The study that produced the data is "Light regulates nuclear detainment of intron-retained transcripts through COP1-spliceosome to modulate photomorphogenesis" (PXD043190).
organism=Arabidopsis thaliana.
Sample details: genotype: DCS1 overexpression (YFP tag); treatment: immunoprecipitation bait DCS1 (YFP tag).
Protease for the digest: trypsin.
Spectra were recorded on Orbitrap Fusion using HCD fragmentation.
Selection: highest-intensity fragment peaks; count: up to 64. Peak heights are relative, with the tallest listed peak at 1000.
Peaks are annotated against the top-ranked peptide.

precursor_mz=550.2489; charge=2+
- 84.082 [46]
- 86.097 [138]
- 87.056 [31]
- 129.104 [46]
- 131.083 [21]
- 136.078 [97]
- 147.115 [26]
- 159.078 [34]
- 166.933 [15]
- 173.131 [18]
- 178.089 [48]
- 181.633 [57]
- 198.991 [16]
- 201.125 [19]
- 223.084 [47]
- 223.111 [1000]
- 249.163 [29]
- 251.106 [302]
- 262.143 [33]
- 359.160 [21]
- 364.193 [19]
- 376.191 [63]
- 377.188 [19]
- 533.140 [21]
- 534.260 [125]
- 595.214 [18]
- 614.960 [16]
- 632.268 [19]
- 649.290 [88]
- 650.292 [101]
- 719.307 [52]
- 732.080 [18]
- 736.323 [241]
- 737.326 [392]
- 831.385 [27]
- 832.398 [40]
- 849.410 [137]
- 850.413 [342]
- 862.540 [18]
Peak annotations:
84.082 Imm-K-NH3
86.097 Imm-L/I
87.056 Imm-N
129.104 y1-H2O
131.083 int GT-CO
136.078 Imm-Y
147.115 y1
159.078 int GT
173.131 int LS-CO
201.125 int LS
223.111 a2
251.106 b2
262.143 y2
359.160 y3-NH3
364.193 b3
376.191 y3
534.260 y5
632.268 y6-NH3
649.290 y6
736.323 y7
849.410 y8
Candidate: SYLSDGTNDK
Match confidence: 99%
Alternatives: none
Precursor mass error: +0.3 ppm
Bonds covered: 7 of 9
Specificity: one end was not made by the enzyme